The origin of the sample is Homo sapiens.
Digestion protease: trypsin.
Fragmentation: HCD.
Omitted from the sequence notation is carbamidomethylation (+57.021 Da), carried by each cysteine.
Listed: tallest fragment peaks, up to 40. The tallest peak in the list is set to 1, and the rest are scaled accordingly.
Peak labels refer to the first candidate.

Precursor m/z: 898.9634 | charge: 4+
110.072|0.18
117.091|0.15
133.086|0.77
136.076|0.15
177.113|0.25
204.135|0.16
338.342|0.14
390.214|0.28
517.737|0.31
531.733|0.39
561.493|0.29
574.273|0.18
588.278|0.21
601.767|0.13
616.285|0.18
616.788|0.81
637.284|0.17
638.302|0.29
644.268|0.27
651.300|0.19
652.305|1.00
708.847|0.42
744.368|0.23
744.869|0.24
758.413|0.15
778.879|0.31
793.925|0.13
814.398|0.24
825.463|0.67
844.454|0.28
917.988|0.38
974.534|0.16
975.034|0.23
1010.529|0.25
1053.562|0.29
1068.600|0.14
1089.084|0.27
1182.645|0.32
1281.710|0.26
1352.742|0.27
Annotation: 204.14 = y2, 390.21 = y3, 825.46 = y7, 1068.60 = y9, 1182.65 = y10, 1281.71 = y11, 1352.74 = y12, 758.41 = y13^2+, 793.93 = y14^2+, 844.45 = y15^2+, 917.99 = y16^2+, 974.53 = y17^2+, 1053.56 = y19^2+, 1089.08 = y20^2+, 644.27 = b5, 531.73 = b9^2+, 588.28 = b10^2+, 616.79 = b11^2+, 652.31 = b12^2+, 708.85 = b13^2+, 744.37 = b14^2+, 778.88 = b15-18^2+, 814.40 = b16-18^2+, 110.07 = immonium H, 136.08 = immonium Y, 744.87 = b14^2+ iso1, 975.03 = y17^2+ iso1
Suggested sequence: MTHHHPTGYLGALASALFTAYAVNSRPPLQWGK (0.99)
Modified residues: none; Molecular formula: C165H246N46O43S; Theoretical neutral mass: 3591.8198 Da; Precursor error: +1.3 ppm; Explained intensity: 72%; Cleavages seen: 19 of 32; Residues whose order the peaks leave open: M1-H5, P6-Y9, S15-A16, S25-R26, P27-Q30, G32-K33